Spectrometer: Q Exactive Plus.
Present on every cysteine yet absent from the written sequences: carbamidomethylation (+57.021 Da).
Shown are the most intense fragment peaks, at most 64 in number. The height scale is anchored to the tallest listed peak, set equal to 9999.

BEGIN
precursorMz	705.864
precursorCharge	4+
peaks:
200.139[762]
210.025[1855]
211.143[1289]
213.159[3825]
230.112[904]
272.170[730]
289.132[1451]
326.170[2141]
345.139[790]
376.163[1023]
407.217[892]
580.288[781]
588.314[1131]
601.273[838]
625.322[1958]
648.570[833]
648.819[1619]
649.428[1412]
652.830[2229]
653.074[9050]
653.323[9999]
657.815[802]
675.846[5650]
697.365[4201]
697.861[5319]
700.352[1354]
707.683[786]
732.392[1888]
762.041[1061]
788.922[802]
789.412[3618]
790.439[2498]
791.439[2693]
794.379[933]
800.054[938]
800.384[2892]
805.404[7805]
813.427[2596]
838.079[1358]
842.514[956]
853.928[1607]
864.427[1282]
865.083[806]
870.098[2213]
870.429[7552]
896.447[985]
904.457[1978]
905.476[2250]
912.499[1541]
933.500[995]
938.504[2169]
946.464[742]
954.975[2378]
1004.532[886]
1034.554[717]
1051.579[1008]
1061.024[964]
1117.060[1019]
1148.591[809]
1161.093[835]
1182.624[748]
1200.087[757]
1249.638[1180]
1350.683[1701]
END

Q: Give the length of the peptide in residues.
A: 26 residues long.

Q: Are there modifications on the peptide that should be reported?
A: None to report.

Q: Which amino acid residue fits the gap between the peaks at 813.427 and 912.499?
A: The spacing of 99.072 matches valine (V), whose residue mass is 99.068.

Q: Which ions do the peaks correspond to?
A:
m/z 580.288: y6
m/z 805.404: y8
m/z 933.500: y9
m/z 1034.554: y10
m/z 1148.591: y11
m/z 1249.638: y12
m/z 625.322: y12++
m/z 1350.683: y13
m/z 675.846: y13++
m/z 732.392: y14++
m/z 789.412: y15++
m/z 853.928: y16++
m/z 904.457: y17++
m/z 954.975: y18++
m/z 1117.060: y21++
m/z 870.098: y24+++
m/z 652.830: y24++++
m/z 213.159: b2
m/z 588.314: b5
m/z 813.427: b7
m/z 407.217: b7++
m/z 912.499: b8
m/z 946.464: y18-NH3++
m/z 345.139: internal TEN
m/z 376.163: internal CKS

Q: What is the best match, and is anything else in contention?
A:
* VLCKSPQVTTENITTNTKPQTSTSGK: 99%